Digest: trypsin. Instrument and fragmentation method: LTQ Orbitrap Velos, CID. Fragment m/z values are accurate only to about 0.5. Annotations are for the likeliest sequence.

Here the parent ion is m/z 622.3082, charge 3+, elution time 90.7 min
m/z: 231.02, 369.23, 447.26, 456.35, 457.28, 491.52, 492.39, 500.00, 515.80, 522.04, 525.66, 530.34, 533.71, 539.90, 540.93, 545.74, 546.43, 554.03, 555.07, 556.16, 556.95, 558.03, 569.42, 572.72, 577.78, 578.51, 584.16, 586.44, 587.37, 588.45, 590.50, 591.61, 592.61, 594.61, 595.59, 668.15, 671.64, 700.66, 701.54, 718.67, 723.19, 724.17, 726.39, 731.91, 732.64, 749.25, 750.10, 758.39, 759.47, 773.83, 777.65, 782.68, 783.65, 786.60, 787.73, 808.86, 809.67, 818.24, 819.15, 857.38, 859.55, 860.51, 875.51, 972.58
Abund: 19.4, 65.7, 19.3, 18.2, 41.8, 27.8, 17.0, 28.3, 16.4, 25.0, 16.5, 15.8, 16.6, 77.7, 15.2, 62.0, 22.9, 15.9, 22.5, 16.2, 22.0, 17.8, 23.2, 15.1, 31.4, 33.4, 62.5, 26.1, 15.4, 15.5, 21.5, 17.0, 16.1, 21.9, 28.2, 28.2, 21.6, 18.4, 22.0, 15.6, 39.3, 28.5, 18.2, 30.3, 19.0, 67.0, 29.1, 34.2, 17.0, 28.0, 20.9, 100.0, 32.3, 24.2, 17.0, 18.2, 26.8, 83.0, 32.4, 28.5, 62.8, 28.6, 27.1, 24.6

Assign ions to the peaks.
* 758.39 = y6+
* 859.55 = y7+
* 972.58 = y8+
* 668.15 = y11++
* 731.91 = y12++
* 782.68 = y13++
* 818.24 = y14++
* 875.51 = y15++
* 584.16 = y15+++
* 231.02 = b2+
* 447.26 = b8++
* 786.60 = b14++
* 671.64 = b12++ or y5+
* 759.47 = y6+ isotope
* 860.51 = y7+ isotope

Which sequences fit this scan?
* DDATQKPHLTSFMVFK [0.90]